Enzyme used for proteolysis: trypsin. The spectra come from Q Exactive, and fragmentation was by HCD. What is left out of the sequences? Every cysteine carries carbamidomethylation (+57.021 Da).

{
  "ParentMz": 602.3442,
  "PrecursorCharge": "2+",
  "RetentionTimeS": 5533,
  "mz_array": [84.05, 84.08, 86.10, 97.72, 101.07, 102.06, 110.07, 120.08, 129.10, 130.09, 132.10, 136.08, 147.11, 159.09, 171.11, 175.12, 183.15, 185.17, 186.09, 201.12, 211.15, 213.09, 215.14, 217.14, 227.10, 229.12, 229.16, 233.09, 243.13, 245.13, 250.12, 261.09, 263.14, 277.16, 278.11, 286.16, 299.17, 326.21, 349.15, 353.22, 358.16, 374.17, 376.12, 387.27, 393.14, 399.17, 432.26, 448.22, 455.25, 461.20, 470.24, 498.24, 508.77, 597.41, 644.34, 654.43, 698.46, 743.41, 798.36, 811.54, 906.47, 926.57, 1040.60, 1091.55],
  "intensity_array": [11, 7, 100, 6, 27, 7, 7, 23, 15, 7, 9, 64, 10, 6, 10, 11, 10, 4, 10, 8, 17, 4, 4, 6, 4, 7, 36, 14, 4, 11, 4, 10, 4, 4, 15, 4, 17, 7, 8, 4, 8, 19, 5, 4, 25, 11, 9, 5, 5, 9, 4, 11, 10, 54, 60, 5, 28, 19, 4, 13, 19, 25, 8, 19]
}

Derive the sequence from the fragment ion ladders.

In neutral form, the 2+ precursor at m/z 602.3442 has a mass of 1202.674 Da.

From the C-terminus, the y series, with water plus one proton (19.018) as its origin:
y1 175.12: +156.10 = R
y3 387.27: +212.15 = a mass that would fit L/I + V
y5 597.41: +210.14 = a mass that would fit L/I + P
y6 698.46: +101.05 = T
y7 811.54: +113.08 = L/I
y8 926.57: +115.03 = D
y9 1040.60: +114.03 = N
Intact peptide (MH+) less the final y ion: 163.08 = Y

b ladder (N-terminus first), start = proton (1.007):
b2 278.11: +277.10 = a mass that would fit N + Y
b3 393.14: +115.03 = D

That gives YNDLT(210.14 Da)(212.15 Da)R; these steps do not settle the rest. L = Leu or Ile.

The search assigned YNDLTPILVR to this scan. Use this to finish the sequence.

PI accounts for the 210.14 gap (calc. 210.137).
LV accounts for the 212.15 gap (calc. 212.152).
Peptide mass: 1202.666 Da (calculated).

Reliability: very high
Peak identities: imm. L/I 86.10, imm. Y 136.08, y1 175.12, internal-PI-CO 183.15, internal-DL-CO 201.12, internal-PI 211.15, internal-LT 215.14, internal-DL 229.12, a2 250.12, b2-NH3 261.09, b2 278.11, b3-NH3 376.12, y3 387.27, b3 393.14, y5 597.41, y6 698.46, y7 811.54, y8 926.57, y9 1040.60